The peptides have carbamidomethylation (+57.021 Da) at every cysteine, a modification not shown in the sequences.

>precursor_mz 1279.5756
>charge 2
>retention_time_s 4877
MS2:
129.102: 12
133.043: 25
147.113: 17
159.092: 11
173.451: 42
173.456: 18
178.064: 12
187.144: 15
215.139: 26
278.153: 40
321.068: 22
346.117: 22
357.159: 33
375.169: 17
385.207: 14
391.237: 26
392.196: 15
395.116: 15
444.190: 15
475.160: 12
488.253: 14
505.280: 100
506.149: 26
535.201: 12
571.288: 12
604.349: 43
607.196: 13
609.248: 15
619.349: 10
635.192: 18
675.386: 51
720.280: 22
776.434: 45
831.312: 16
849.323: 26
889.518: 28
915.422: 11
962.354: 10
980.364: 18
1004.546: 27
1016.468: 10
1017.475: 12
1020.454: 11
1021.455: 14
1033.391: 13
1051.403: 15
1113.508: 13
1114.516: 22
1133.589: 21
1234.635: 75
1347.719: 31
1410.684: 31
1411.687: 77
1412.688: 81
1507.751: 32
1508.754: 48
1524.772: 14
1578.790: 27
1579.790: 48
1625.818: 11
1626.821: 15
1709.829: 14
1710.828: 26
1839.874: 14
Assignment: LTCCGQEMACITEDLTAVNLMK
How sure: very high
Modifications: only the fixed ones | Chemical formula: C103H176N28O37S5 | Calculated mass: 2557.1355 Da | Error: +0.5 ppm | Share of listed intensity explained: 66% | Backbone bonds with an ion: 19 of 21 | Taxon: Sulfurospirillum multivorans | Observed mass: 2557.137 Da | Residues whose order the peaks leave open: L1-T2, G5-Q6
Peak annotations: y1 147.113; y2 278.153; y3 391.237; y4 505.280; y5 604.349; y6 675.386; y7 776.434; y8 889.518; y9 1004.546; y10 1133.589; y11 1234.635; y12 1347.719; y13 1507.751; y14 1578.790; y15 1709.829; b2 215.139; b3 375.169; b4 535.201; b6 720.280; b7 849.323; b8 980.364; b9 1051.403; y1-H2O 129.102; y4-NH3 488.253; b3-H2O 357.159; b7-H2O 831.312; b8-H2O 962.354; b9-H2O 1033.391; a2 187.144; internal CC 321.068; internal CGQ 346.117; internal CGQE 475.160; internal CCGQ 506.149; imm C(cam) 133.043; y13 iso1 1508.754; y14 iso1 1579.790; y15 iso1 1710.828

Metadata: The study covers Sulfurospirillum multivorans and Sulfurospirillum cavolei NBRC 109482. Digested with trypsin. Instrument: Orbitrap Fusion, HCD.